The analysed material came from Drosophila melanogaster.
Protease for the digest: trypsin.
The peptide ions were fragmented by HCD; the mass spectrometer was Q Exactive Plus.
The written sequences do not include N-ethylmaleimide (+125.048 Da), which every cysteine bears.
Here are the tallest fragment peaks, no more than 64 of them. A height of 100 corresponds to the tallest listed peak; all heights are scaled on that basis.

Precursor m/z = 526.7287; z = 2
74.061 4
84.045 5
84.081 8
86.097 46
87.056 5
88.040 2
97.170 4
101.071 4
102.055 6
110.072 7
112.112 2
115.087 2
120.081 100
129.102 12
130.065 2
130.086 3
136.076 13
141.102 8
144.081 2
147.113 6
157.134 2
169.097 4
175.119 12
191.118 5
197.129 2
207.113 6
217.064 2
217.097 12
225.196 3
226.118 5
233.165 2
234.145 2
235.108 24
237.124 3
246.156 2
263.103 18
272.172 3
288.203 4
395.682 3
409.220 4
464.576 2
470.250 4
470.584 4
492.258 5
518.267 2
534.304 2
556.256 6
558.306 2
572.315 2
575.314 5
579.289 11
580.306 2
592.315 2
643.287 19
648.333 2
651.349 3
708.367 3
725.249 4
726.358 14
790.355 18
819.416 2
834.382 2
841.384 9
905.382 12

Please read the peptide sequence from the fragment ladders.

Since the precursor at m/z 526.7287 has charge 2+, its neutral mass is 1051.443 Da.

Here is the y series, read from the C-terminus and starting from water plus a proton (19.018):
y1 175.119: +156.101 = R
y2 246.156: +71.037 = A
y3 409.220: +163.064 = Y
y4 556.256: +147.036 = M(+15.99)
y5 643.287: +87.031 = S
y6 790.355: +147.068 = F
y7 905.382: +115.027 = D
End of the y ladder to MH+: 147.07 = F

The peptide assignment is FDFSM(ox)YAR, for which the calculated mass is 1051.443 Da.

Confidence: confident, 99%
Assignments: 175.119 = y1 | 246.156 = y2 | 409.220 = y3 | 556.256 = y4 | 643.287 = y5 | 790.355 = y6 | 395.682 = y6(2+) | 905.382 = y7 | 263.103 = b2 | 492.258 = y4-CH4SO | 579.289 = y5-CH4SO | 726.358 = y6-CH4SO | 841.384 = y7-CH4SO | 235.108 = a2 | 88.040 = imm D | 120.081 = imm F | 136.076 = imm Y